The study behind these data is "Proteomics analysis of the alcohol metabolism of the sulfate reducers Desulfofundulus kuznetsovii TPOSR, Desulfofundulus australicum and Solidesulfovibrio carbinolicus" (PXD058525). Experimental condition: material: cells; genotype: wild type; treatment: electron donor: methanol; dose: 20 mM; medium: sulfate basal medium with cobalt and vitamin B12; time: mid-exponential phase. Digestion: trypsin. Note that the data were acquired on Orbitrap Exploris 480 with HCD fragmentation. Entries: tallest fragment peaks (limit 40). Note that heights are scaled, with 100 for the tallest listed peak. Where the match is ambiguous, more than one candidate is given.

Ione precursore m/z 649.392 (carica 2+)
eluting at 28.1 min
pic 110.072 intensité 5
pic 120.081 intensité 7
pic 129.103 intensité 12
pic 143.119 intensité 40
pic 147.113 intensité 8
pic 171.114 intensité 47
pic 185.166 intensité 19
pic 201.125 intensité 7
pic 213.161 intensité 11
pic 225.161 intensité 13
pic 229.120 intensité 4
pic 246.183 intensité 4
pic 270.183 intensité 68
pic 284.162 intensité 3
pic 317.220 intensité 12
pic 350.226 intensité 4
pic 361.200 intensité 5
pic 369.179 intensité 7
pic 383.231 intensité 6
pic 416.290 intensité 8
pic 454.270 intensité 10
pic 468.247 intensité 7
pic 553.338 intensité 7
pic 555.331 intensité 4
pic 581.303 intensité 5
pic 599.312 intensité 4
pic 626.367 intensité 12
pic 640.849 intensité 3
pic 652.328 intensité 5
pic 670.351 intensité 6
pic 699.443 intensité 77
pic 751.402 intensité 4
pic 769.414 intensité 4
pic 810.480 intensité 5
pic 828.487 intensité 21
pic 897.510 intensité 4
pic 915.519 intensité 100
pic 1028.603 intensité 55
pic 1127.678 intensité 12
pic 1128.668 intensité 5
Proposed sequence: GIVLSEPSVVAVK, probability 99%
Elemental formula: C59H104N14O18; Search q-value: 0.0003; Protein: Cell shape-determining protein MreB (mreB, A0A4P6HS81); Observed mass: 1296.769 Da; Stretches of unproven order: G1-I2, P7-V9
Labelled peaks: 147.113 = y1 | 246.183 = y2 | 317.220 = y3 | 416.290 = y4 | 699.443 = y7 | 350.226 = y7++ | 828.487 = y8 | 915.519 = y9 | 1028.603 = y10 | 1127.678 = y11 | 171.114 = b2 | 270.183 = b3 | 129.103 = y1-H2O | 810.480 = y8-H2O | 897.510 = y9-H2O | 555.331 = y11-H2O++ | 143.119 = a2 | 185.166 = internal IV-CO | 201.125 = internal LS | 213.161 = internal IV | 284.162 = internal PSV | 383.231 = internal PSVV | 454.270 = internal PSVVA | 553.338 = internal PSVVAV